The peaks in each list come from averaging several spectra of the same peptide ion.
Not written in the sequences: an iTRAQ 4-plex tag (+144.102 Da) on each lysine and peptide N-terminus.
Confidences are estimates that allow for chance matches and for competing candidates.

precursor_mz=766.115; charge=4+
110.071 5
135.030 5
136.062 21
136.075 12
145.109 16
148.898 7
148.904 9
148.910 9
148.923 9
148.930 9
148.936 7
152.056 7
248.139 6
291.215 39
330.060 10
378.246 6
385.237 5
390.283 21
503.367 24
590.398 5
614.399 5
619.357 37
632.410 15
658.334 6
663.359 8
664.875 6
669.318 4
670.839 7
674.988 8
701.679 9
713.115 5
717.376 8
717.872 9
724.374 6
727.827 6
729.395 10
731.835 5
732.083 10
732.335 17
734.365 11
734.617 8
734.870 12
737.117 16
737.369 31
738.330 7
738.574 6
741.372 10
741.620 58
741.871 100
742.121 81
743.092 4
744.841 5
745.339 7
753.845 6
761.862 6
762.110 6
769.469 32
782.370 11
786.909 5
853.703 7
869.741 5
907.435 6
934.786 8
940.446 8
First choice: VLFDSS(ph)SEREDDEKDGDHEIVK, tentative, 40%; alternatively VLFDSSS(ph)EREDDEKDGDHEIVK, doubtful, 35%; alternatively VLFDS(ph)SSEREDDEKDGDHEIVK, doubtful, 20%
The peaks do not settle the modification site.
What each peak is for the first candidate:
imm H	110.071
intact tag	145.109
y1+	291.215
y5++	385.237
y2+	390.283
y3+	503.367
y4-H2O+	614.399
b4+	619.357
y4+	632.410
y14+++	658.334
y9++	664.875
y10++	729.395
precursor-H3PO4++++	741.620
precursor-H3PO4++++ iso1	741.871
precursor-H3PO4++++ iso2	742.121
b12-H3PO4++	753.845
precursor-NH3++++	761.862
precursor-NH3++++ iso1	762.110
y5+	769.469
y11++	786.909
b19+++	853.703

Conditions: The biological material was derived from Plasmodium falciparum. The experiment used HCD for fragmentation.